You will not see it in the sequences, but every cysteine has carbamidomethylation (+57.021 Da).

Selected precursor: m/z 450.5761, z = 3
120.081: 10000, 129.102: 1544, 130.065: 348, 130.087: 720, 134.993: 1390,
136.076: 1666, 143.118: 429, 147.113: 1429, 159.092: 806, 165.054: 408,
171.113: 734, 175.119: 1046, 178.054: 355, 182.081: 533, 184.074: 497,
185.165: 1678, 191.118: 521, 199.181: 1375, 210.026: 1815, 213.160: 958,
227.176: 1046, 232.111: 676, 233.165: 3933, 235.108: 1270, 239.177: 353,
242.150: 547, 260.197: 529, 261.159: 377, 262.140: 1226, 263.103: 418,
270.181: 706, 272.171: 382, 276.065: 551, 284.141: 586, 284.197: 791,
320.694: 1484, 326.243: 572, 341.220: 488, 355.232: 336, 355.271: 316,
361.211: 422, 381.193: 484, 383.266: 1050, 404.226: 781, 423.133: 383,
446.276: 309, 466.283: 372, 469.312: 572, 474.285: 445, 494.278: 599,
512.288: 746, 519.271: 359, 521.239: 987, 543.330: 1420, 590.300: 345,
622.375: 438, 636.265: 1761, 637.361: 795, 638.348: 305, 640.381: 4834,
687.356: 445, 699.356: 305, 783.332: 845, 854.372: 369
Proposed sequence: VIIGLAFDCVDK (confidence 0.99)
PTMs: only the fixed ones
Theoretical neutral mass: 1348.7061 Da
Bond coverage: 10 of 11
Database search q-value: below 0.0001
Protein match: Nidogen-1 (NID1, P14543)
Protein positions: 979-990
Species: Homo sapiens
Measured neutral mass: 1348.706 Da
Fragment assignments: 120.08 [immonium F] | 129.10 [y1-H2O] | 130.09 [y1-NH3] | 147.11 [y1] | 185.17 [a2] | 213.16 [b2] | 242.15 [internal GLA] | 262.14 [y2] | 284.20 [internal IIG] | 326.24 [b3] | 355.23 [internal IGLA] | 355.27 [a4] | 361.21 [y3] | 383.27 [b4] | 423.13 [internal FDC] | 521.24 [y4] | 636.27 [y5] | 783.33 [y6] | 854.37 [y7]

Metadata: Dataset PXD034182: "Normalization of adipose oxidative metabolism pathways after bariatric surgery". The biological material was derived from Homo sapiens. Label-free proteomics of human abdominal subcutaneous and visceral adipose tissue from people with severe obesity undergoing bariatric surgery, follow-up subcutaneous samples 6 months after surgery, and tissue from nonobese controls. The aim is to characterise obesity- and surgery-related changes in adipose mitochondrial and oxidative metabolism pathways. Experimental condition: material: subcutaneous abdominal adipose tissue; clinical group: morbid obesity; time: baseline (at surgery). The digesting enzyme was trypsin. MS/MS on Q Exactive HF, fragmentation by HCD.